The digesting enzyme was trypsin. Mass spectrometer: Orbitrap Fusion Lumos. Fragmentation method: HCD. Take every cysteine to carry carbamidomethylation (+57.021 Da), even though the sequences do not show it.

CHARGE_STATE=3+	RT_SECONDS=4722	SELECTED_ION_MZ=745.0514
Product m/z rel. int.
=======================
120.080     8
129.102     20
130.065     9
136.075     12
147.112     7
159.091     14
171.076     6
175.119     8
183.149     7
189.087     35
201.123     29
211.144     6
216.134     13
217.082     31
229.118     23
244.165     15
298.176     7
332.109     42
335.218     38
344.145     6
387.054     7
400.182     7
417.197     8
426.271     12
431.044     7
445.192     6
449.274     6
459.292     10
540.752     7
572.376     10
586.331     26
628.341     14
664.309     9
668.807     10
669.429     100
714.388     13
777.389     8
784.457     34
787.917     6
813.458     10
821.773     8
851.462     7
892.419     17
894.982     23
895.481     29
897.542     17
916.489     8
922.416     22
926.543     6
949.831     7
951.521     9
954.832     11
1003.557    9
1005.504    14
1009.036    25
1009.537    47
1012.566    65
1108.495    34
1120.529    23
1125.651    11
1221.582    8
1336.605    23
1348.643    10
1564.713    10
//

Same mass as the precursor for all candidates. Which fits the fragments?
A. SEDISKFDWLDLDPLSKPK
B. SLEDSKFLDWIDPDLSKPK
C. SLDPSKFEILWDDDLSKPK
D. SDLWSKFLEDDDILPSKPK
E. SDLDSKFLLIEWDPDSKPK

Option: A; peptide: SEDISKFDWLDLDPLSKPK. Matched b and y ions by option: 24 for A, 11 for B, 6 for C, 12 for D and 3 for E.

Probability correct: 99%
Explained peaks: y1 (147.112), y2 (244.165), y4 (459.292), y5 (572.376), y6 (669.429), y6(2+) (335.218), y7 (784.457), y8 (897.542), y8(2+) (449.274), y9 (1012.566), y10 (1125.651), y14(2+) (851.462), y15(2+) (894.982), y16(2+) (951.521), y17(2+) (1009.036), b2 (217.082), b3 (332.109), b4 (445.192), b8 (922.416), b9 (1108.495), b10 (1221.582), b11 (1336.605), b11(2+) (668.807), b13 (1564.713), y1-18 (129.102), a2 (189.087), a4 (417.197), PL-28 internal (183.149), IS internal (201.123), PL internal (211.144), SK internal (216.134), DI internal (229.118), PLS internal (298.176), DLD internal (344.145), PLSK internal (426.271), Imm-F (120.080), Imm-W (159.091), y15(2+) isotope (895.481), y17(2+) isotope (1009.537)